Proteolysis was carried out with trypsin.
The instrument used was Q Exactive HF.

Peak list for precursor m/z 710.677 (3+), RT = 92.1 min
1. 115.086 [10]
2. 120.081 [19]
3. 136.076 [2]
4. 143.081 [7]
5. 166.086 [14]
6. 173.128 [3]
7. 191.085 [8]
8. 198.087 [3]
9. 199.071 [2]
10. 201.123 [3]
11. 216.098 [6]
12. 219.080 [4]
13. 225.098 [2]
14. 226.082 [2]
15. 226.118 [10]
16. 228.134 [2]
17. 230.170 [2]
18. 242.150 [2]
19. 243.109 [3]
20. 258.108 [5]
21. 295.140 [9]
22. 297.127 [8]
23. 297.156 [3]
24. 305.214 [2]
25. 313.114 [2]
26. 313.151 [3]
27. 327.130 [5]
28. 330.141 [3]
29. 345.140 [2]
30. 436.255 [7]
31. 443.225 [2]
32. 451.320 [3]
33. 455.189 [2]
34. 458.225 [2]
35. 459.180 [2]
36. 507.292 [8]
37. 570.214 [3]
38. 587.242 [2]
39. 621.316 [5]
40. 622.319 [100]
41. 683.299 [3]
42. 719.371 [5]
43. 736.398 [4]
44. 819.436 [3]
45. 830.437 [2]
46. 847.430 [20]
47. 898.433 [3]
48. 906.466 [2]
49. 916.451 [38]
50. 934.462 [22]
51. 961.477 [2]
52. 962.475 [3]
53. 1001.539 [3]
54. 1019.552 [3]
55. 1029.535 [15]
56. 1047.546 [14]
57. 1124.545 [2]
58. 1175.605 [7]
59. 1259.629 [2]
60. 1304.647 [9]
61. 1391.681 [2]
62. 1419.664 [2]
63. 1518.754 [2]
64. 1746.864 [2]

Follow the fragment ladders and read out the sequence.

A precursor at m/z 710.677 with charge 3+ means a neutral mass of 2129.009 Da.

For the b series, read from the N-terminus and start from a proton (1.007):
b1 436.255: +435.248 = M with the terminal +304.21
b2 507.292: +71.037 = A
b3 622.319: +115.027 = D
b4 719.371: +97.052 = P
b5 847.430: +128.059 = Q
b6 934.462: +87.032 = S
b7 1047.546: +113.084 = L/I
b8 1175.605: +128.059 = Q
b9 1304.647: +129.042 = E
b10 1391.681: +87.034 = S
b ion 1746.864: +355.183 = residues left unassigned
Subtracting water and the last b ion from MH+: 365.14 = residues left unassigned

From these steps alone: [TMTpro]-MADPQSLQES<gap 355.183><gap 365.14>. L = Leu or Ile.

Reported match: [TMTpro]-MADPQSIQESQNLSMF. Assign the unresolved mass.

Gap 355.183 -> QNL (355.186)
Gap 365.14 -> SMF (365.141)
Calculated mass 2129.009 Da; observed 2129.009 Da.

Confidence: 99%
Fragment ions: imm(F) (120.081) | y(1) (166.086) | internal SI-CO (173.128) | internal SM-CO (191.085) | internal QS-H2O (198.087) | internal SI (201.123) | internal QS (216.098) | internal SM (219.080) | internal PQ (226.118) | internal NL (228.134) | internal IQ (242.150) | internal QN (243.109) | internal QE (258.108) | internal PQS-H2O (295.140) | y(2) (297.127) | tag ion (305.214) | internal PQS (313.151) | internal QES-H2O (327.130) | internal SQN (330.141) | internal QES (345.140) | b(1) (436.255) | internal SQNL (443.225) | internal SIQE (458.225) | internal ESQN (459.180) | b(2) (507.292) | b(3) (622.319) | b(4) (719.371) | a(5) (819.436) | b(5) (847.430) | a(6) (906.466) | b(6)-H2O (916.451) | b(6) (934.462) | a(7) (1019.552) | b(7)-H2O (1029.535) | b(7) (1047.546) | b(8) (1175.605) | b(9) (1304.647) | b(10) (1391.681) | b(13) (1746.864)